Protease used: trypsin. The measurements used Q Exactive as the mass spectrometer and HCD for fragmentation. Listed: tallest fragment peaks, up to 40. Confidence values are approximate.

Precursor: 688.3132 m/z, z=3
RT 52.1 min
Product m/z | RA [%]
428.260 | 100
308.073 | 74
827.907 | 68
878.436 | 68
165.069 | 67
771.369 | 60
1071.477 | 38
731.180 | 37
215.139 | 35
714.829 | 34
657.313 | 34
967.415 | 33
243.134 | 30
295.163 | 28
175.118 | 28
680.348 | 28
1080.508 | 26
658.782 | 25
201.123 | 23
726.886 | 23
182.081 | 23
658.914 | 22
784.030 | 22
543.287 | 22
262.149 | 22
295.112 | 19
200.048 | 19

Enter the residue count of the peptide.
16 residues long.

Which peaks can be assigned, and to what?
y1 at 175.12, internal TL at 215.14, b2 at 308.07, y4 at 428.26, y5 at 543.29, y10(2+) at 657.31, y6 at 680.35, y11(2+) at 714.83, y12(2+) at 771.37, y13(2+) at 827.91, y14(2+) at 878.44, y9 at 1071.48

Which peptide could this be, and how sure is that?
1. M[+15.9949]C[+57.0215]TLIDK[+114.0429]FDEHDGPVR	99%

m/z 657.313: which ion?
m/z 657.313: y10(2+), the last 10 residues (KFDEHDGPVR), charge 2+.

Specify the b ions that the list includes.
b2.